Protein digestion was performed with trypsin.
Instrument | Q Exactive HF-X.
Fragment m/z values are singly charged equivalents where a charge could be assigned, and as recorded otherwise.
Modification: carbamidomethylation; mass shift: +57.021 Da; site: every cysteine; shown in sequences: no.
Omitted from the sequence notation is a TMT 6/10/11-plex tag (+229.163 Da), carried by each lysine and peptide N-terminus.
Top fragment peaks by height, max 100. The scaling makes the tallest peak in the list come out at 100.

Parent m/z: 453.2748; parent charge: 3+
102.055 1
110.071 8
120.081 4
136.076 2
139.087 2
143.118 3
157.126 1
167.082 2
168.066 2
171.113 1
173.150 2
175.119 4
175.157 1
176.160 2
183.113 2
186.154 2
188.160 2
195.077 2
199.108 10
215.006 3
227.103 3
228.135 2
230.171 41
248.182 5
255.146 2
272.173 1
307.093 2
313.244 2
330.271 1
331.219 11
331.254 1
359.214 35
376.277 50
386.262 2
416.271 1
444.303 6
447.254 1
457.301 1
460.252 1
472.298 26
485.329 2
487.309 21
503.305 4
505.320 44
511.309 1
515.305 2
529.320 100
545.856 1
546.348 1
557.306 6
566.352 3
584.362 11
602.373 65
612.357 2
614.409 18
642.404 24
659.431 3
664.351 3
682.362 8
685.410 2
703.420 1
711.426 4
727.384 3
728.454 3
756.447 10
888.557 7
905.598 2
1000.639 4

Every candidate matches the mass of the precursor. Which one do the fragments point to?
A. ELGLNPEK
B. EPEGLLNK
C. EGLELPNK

Result: A, ELGLNPEK.

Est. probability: 0.99
Ion assignments: 102.055 [imm. E] | 143.118 [internal LG-CO] | 171.113 [internal LG] | 199.108 [internal PE-CO] | 227.103 [internal PE] | 228.135 [internal LN] | 230.171 [cleaved tag] | 331.219 [a1] | 359.214 [b1] | 376.277 [y1] | 444.303 [a2] | 472.298 [b2] | 487.309 [y2-H2O] | 505.320 [y2] | 511.309 [b3-H2O] | 529.320 [b3] | 584.362 [y3-H2O] | 602.373 [y3] | 614.409 [a4] | 642.404 [b4] | 728.454 [a5] | 756.447 [b5]